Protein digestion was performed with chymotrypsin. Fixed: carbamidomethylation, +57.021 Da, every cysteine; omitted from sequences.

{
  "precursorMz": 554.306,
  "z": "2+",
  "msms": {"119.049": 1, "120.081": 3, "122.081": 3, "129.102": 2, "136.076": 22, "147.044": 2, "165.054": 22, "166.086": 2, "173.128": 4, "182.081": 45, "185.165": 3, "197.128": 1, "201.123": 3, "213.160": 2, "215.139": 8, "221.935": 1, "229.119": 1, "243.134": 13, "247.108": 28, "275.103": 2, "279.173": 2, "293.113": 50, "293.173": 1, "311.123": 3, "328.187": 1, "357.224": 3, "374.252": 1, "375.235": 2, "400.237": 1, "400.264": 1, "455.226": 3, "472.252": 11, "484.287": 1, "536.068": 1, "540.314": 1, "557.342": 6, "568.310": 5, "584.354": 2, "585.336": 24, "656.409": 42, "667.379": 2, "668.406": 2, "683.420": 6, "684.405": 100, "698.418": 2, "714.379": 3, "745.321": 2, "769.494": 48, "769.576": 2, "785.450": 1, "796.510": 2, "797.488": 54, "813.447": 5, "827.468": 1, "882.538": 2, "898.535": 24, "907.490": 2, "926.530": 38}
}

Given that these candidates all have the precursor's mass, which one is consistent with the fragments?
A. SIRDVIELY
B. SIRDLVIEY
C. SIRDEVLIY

B

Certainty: 99%
Ions assigned:
y1: 182.081
y2: 311.123
y7: 907.490
b2: 201.123
b3: 357.224
b4: 472.252
b5: 585.336
b5++: 293.173
b6: 684.405
b7: 797.488
b8: 926.530
y2-H2O: 293.113
b4-NH3: 455.226
b5-NH3: 568.310
b6-NH3: 667.379
a2: 173.128
a5: 557.342
a6: 656.409
a7: 769.494
a8: 898.535
internal LV-CO: 185.165
internal LV: 213.160
internal IE-CO: 215.139
internal DL: 229.119
internal IE: 243.134
internal DLV: 328.187
internal RDLV: 484.287
imm. Y: 136.076